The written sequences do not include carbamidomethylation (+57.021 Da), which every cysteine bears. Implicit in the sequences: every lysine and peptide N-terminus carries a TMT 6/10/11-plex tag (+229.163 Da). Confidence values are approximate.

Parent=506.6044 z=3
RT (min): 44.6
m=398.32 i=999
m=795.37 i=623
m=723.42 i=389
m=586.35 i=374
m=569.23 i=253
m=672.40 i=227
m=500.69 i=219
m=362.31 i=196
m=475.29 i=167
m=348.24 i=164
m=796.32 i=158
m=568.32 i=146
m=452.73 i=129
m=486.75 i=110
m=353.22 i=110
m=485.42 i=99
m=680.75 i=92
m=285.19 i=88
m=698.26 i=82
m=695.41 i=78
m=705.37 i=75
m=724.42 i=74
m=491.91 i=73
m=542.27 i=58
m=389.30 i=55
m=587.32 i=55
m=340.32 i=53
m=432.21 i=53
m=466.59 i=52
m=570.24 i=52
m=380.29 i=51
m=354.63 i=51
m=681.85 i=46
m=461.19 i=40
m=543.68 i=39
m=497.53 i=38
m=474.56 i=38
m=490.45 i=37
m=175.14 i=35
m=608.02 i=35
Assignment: ALATHPEHQER
ID confidence: high, 99%
Molecular formula: C62[13C]4H105N20[15N]O20; Calculated monoisotopic mass: 1516.7949 Da; Mass error: -2.3 ppm; Explained intensity: 80%; Bonds covered: 8 of 10; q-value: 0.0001; Specificity: one end was not made by the enzyme
Fragment ions: y(1) (175.14), y(4)^2 (285.19), b(5)-H2O^2 (353.22), b(5)^2 (362.31), y(6)-H2O^2 (389.30), y(6)^2 (398.32), y(3) (432.21), b(7)^2 (475.29), b(3) (485.42), precursor-H2O^3 (500.69), b(4)-H2O (568.32), y(4) (569.23), y(4) M+1 (570.24), b(4) (586.35), b(4) M+1 (587.32), b(9)^2 (608.02), b(10)^2 (672.40), y(5) (698.26), b(5)-H2O (705.37), b(5) (723.42), b(5) M+1 (724.42), y(6) (795.37), y(6) M+1 (796.32)

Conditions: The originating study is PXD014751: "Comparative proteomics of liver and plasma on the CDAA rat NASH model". Sample origin: Rattus norvegicus. Recorded for this sample: strain: Han Wistar (RjHan:WI); time: 12 weeks on diet; diet: CDAA and CSAA animals mixed in one TMT plex. Proteolytic enzyme: trypsin. Acquisition details: instrument Orbitrap Fusion Lumos, fragmentation CID. Fragment m/z values are accurate only to about 0.5.